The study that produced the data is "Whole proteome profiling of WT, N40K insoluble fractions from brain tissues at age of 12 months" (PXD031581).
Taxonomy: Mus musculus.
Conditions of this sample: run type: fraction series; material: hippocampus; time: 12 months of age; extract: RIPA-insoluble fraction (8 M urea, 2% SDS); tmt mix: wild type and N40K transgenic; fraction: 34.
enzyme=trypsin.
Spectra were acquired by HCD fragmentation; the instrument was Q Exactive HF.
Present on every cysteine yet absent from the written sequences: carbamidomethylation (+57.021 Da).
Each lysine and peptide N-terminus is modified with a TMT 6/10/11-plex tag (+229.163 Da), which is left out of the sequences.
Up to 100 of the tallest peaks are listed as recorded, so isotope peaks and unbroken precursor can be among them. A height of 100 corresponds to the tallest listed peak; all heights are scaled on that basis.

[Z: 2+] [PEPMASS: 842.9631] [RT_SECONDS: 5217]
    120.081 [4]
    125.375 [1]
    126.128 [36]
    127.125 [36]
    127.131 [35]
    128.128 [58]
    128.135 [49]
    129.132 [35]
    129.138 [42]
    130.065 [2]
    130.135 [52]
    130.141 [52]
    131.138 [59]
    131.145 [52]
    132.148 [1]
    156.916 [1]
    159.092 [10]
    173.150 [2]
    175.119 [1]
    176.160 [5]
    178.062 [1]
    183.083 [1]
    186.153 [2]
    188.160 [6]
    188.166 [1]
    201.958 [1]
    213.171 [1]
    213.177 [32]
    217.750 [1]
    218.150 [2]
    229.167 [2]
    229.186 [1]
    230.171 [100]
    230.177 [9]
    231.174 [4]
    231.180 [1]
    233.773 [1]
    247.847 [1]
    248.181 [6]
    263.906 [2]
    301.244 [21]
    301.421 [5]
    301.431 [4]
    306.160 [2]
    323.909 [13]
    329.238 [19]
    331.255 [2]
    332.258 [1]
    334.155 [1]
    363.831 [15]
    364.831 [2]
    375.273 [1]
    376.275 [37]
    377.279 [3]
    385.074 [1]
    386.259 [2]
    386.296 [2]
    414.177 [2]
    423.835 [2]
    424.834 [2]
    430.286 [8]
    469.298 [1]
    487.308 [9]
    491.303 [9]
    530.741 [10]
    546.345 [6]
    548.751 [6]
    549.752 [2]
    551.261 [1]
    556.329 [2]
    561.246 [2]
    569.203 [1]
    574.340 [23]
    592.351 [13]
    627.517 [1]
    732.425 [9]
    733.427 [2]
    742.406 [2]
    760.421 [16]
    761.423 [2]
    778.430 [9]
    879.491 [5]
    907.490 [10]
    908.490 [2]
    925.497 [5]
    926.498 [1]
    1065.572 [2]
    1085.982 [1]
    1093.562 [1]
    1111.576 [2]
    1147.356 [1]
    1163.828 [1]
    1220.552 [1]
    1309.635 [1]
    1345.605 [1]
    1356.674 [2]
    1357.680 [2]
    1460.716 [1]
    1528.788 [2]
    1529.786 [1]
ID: VTGSWFWTDK
Probability: 99%
Could also be: none
Molecular formula: C75[13C]8H119N15[15N]2O20; Calculated monoisotopic mass: 1683.9026 Da; Precursor mass error: +5.3 ppm; Explained intensity: 83%; Cleavages seen: 9 of 9; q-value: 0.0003; Source protein: G-protein coupled receptor-associated sorting protein 1 (Gprasp1, Q5U4C1); Residues: 839-848; Precursor neutral mass: 1683.912 Da
Assigned peaks: 120.081 imm. F | 126.128 tag reporter | 127.125 tag reporter | 127.131 tag reporter | 128.128 tag reporter | 128.135 tag reporter | 129.132 tag reporter | 129.138 tag reporter | 130.135 tag reporter | 130.141 tag reporter | 131.138 tag reporter | 131.145 tag reporter | 132.148 tag reporter iso1 | 159.092 imm. W | 230.171 whole tag | 231.174 whole tag iso1 | 301.244 a1 | 306.160 int WF-CO | 329.238 b1 | 334.155 int WF | 376.275 y1 | 377.279 y1 iso1 | 430.286 b2 | 469.298 b3-H2O | 487.308 b3 | 491.303 y2 | 546.345 a4 | 556.329 b4-H2O | 574.340 b4 | 592.351 y3 | 732.425 a5 | 733.427 a5 iso1 | 742.406 b5-H2O | 760.421 b5 | 761.423 b5 iso1 | 778.430 y4 | 879.491 a6 | 907.490 b6 | 908.490 b6 iso1 | 925.497 y5 | 926.498 y5 iso1 | 1065.572 a7 | 1093.562 b7 | 1111.576 y6 | 1309.635 b9 | 1356.674 y9 | 1357.680 y9 iso1